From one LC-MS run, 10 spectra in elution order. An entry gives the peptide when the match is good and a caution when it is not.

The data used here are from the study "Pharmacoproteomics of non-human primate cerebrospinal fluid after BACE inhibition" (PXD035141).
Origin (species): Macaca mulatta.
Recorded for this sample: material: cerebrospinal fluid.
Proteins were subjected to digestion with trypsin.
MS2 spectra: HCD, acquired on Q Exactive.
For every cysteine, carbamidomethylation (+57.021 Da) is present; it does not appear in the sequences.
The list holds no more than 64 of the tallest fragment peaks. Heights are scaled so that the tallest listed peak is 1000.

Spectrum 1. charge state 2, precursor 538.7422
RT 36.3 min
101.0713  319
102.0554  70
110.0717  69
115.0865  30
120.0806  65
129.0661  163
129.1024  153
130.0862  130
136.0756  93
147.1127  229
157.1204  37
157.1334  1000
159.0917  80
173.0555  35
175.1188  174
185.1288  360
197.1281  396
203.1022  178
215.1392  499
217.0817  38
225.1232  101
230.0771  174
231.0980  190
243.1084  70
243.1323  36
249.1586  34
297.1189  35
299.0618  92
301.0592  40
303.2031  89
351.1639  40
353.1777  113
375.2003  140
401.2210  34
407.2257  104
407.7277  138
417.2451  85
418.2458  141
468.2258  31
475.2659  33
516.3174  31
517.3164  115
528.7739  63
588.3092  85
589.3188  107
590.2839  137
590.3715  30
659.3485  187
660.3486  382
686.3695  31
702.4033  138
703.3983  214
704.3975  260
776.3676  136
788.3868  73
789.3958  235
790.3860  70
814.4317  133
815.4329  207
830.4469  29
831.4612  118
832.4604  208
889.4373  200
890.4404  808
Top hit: DGGAWGTEQR
P(correct): 65%
Not ruled out: none in contention
Precursor neutral mass: 1075.470 Da
Identified fragments: immonium Q at 101.0713; y1 at 175.1188; b3 at 230.0771; y5 at 590.2839; y6 at 776.3676; immonium W at 159.0917; immonium E at 102.0554; b2 at 173.0555

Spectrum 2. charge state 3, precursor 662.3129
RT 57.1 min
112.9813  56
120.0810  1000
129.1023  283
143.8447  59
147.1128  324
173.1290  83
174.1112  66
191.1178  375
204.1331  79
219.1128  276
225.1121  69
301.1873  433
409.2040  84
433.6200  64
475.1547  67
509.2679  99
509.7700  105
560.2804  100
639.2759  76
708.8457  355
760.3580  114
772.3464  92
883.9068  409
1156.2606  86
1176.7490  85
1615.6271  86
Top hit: FASEEYRGSVVENSEPGK
P(correct): 90%
Not ruled out: none in contention
Chemical formula: C85H129N23O32
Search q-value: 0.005
Precursor neutral mass: 1983.917 Da
Identified fragments: immonium F at 120.0810; y3 at 301.1873; y16(2+) at 883.9068; a2 at 191.1178; y1 at 147.1128; y1-18 at 129.1023; b2 at 219.1128; y7 at 760.3580; y2 at 204.1331

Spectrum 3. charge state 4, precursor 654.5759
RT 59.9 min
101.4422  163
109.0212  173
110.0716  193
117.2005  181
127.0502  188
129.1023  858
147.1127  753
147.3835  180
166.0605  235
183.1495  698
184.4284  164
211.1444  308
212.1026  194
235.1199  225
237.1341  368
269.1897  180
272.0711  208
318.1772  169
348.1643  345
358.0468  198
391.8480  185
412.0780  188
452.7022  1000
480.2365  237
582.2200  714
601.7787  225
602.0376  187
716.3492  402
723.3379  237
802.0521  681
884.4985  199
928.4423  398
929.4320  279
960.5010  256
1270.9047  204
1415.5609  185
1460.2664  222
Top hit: no confident match
Precursor neutral mass: 2614.274 Da

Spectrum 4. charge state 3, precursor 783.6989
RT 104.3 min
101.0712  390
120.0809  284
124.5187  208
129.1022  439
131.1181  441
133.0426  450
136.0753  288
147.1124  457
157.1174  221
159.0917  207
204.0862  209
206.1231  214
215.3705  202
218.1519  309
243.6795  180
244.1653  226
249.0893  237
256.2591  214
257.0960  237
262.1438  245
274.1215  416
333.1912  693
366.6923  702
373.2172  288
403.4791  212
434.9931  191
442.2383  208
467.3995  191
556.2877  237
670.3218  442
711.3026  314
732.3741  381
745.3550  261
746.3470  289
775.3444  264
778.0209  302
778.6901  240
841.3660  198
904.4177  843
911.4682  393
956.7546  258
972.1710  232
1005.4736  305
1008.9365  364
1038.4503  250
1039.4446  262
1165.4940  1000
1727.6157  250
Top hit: no confident match
Precursor neutral mass: 2348.075 Da

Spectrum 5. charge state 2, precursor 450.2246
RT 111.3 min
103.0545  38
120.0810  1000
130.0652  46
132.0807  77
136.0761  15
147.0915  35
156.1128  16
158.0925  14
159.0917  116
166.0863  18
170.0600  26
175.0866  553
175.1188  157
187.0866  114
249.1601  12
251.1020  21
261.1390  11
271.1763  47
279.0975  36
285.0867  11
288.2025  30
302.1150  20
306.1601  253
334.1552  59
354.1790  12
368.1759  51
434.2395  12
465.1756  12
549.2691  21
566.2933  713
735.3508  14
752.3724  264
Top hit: not identified
Precursor neutral mass: 898.435 Da

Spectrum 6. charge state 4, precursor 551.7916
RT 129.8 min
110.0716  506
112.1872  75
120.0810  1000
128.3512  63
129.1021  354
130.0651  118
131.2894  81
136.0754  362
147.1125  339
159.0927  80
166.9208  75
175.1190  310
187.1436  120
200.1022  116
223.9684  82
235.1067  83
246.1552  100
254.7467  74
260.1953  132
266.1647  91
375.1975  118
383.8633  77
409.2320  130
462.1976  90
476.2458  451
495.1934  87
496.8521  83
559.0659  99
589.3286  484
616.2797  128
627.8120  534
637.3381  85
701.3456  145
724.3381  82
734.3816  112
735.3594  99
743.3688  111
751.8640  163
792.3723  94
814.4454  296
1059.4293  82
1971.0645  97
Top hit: HSGLAGRYPLSDFTLLTEAR
P(correct): 90%
Not ruled out: none in contention
Chemical formula: C98H154N28O30
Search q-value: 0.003
Precursor neutral mass: 2203.137 Da
Identified fragments: immonium F at 120.0810; b12(2+) at 627.8120; immonium H at 110.0716; y5 at 589.3286; y4 at 476.2458; immonium Y at 136.0754; y1 at 175.1190; b14(2+) at 751.8640; b13(2+) at 701.3456; y3 at 375.1975; y2 at 246.1552

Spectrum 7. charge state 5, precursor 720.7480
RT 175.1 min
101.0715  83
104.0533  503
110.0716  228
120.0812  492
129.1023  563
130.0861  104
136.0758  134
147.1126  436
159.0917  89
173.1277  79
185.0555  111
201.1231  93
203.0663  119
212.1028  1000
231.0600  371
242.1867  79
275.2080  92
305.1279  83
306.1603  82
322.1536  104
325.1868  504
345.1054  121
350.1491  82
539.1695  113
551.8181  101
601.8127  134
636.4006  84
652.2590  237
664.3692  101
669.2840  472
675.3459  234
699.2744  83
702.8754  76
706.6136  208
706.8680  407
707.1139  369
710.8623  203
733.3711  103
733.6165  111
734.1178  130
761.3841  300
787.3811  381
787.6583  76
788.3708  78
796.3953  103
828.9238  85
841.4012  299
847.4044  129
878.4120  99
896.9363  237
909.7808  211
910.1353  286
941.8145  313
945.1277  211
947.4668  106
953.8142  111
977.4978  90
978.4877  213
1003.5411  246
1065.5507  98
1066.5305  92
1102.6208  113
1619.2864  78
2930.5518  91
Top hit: no confident match
Precursor neutral mass: 3598.704 Da

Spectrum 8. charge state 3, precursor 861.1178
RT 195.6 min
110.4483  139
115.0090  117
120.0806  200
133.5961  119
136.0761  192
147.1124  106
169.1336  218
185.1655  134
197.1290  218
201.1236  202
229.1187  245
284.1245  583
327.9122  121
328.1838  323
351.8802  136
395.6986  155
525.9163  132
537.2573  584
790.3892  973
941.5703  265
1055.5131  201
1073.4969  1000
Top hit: DIVMIQTPLSLPVTPGEPASISCR
P(correct): 60%
Not ruled out: none in contention
Precursor neutral mass: 2580.332 Da
Identified fragments: y10 at 1073.4969; y7 at 790.3892; y10(2+) at 537.2573; int(PGE) at 284.1245; b3 at 328.1838; b2 at 229.1187; int(PV-28) at 169.1336; int(PV) at 197.1290; a2 at 201.1236; y7(2+) at 395.6986

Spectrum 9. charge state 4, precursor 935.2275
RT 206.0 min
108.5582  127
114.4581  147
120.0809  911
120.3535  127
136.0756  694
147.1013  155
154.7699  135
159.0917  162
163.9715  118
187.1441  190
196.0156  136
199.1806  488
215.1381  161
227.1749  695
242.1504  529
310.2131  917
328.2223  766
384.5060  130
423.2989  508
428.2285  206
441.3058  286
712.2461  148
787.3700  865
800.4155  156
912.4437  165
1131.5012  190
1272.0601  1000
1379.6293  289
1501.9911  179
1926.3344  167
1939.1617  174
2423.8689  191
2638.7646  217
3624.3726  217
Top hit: ILTILQWLTLPDSERPSVYAFYSEQPDFSGHK
P(correct): 60%
Not ruled out: none in contention
Precursor neutral mass: 3736.881 Da
Identified fragments: b3-18 at 310.2131; immonium F at 120.0809; y7 at 787.3700; b3 at 328.2223; b2 at 227.1749; immonium Y at 136.0756; int(LQ) at 242.1504; b4-18 at 423.2989; a2 at 199.1806; b4 at 441.3058; y4 at 428.2285; y10 at 1131.5012; int(LT-28) at 187.1441; immonium W at 159.0917; int(LT) at 215.1381

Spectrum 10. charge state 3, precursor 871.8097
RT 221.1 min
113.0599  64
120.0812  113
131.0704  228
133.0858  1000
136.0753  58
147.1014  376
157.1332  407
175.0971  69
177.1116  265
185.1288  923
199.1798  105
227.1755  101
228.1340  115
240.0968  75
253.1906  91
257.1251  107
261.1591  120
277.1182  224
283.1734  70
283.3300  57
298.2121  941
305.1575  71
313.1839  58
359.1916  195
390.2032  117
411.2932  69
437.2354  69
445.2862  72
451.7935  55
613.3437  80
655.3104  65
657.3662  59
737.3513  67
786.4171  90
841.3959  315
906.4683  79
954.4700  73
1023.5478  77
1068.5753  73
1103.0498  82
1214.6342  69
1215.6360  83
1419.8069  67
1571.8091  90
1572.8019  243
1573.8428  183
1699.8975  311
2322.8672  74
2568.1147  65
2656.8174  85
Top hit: ALLIFEVQQPFLFLLWDQQHK
P(correct): 90%
Not ruled out: none in contention
Chemical formula: C128H189N29O30
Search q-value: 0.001
Precursor neutral mass: 2612.407 Da
Identified fragments: b3 at 298.2121; b2 at 185.1288; a2 at 157.1332; y6 at 841.3959; y13 at 1699.8975; int(FE) at 277.1182; int(IF) at 261.1591; int(IFE) at 390.2032; int(VQ) at 228.1340; immonium F at 120.0812; int(QQ) at 257.1251; int(LL-28) at 199.1798; int(LL) at 227.1755; y12 at 1571.8091; y12(2+) at 786.4171; y9 13C at 1215.6360; y7 at 954.4700; b4 at 411.2932; y9 at 1214.6342; y5 at 655.3104